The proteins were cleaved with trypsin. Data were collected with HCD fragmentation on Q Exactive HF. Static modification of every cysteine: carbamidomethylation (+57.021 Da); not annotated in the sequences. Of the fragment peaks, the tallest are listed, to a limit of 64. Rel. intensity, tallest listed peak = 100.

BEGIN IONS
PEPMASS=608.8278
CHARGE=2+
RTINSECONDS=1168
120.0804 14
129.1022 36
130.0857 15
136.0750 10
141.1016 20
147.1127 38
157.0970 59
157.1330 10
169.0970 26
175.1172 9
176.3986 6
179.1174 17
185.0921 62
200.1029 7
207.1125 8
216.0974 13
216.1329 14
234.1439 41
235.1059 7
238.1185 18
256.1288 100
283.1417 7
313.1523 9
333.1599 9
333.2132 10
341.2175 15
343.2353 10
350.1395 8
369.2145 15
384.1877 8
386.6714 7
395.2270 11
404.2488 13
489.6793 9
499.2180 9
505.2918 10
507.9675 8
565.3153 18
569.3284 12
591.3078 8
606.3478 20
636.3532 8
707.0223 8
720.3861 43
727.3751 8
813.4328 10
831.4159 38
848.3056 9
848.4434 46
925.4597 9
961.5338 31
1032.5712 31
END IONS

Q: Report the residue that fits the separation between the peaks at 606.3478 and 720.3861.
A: They sit 114.0383 apart, and that matches asparagine (N) (residue mass 114.0429).

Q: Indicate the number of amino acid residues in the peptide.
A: The peptide is 12 residues long.

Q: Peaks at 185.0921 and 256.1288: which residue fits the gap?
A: Gap 71.0367: alanine (A), residue mass 71.0371.

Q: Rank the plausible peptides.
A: SPALQNTTAVSK
Confidence: 99%

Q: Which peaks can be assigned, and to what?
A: 256.1288 [b3], 185.0921 [b2], 157.0970 [a2], 848.4434 [y8], 720.3861 [y7], 234.1439 [y2], 147.1127 [y1], 831.4159 [y8-NH3], 129.1022 [y1-H2O], 1032.5712 [y10], 961.5338 [y9], 169.0970 [int(PA)], 606.3478 [y6], 141.1016 [int(PA-CO)], 565.3153 [y11++], 238.1185 [b3-H2O], 341.2175 [a4], 369.2145 [b4], 130.0857 [y1-NH3], 216.1329 [y2-H2O], 404.2488 [y4], 216.0974 [int(NT)], 333.2132 [y3], 505.2918 [y5]

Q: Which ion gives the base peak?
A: Assignment for m/z 256.1288: b3, i.e. the first 3 residues (SPA), charge 1+.

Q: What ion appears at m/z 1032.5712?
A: Assignment for m/z 1032.5712: y10, i.e. the last 10 residues (ALQNTTAVSK), charge 1+.